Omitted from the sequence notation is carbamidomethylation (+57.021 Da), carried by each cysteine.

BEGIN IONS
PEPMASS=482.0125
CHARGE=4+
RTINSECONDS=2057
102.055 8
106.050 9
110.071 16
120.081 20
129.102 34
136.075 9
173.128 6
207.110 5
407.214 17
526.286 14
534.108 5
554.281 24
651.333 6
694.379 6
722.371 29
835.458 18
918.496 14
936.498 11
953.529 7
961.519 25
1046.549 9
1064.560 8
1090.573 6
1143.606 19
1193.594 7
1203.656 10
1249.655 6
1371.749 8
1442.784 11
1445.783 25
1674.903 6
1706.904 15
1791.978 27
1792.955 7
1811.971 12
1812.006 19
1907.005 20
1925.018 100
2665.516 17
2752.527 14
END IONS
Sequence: [Acetyl]-AHRFPALTQEQKKELS (very high, 99%)
Calculated monoisotopic mass: 1924.0167 Da
Error: +2.2 ppm
Explained intensity: 59%
Protein match: Fructose-bisphosphate aldolase B (ALDOB, P05062)
Protein positions: 2-17
Taxon: Homo sapiens
Matched peaks: 102.06 -> Imm-E | 106.05 -> y1 | 110.07 -> Imm-H | 120.08 -> Imm-F | 407.21 -> b3 | 526.29 -> a4 | 554.28 -> b4 | 651.33 -> b5 | 694.38 -> a6 | 722.37 -> b6 | 835.46 -> b7 | 918.50 -> b8-H2O | 936.50 -> b8 | 1046.55 -> b9-H2O | 1064.56 -> b9 | 1090.57 -> y9 | 1193.59 -> b10 | 1203.66 -> y10 | 1371.75 -> y12 | 1674.90 -> y14 | 1706.90 -> b14 | 1811.97 -> y15 | 1925.02 -> parent

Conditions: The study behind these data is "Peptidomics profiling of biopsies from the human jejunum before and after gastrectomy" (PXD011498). Species of origin: Homo sapiens. The experiment did not involve protease digestion of the sample. The instrument used was Q Exactive.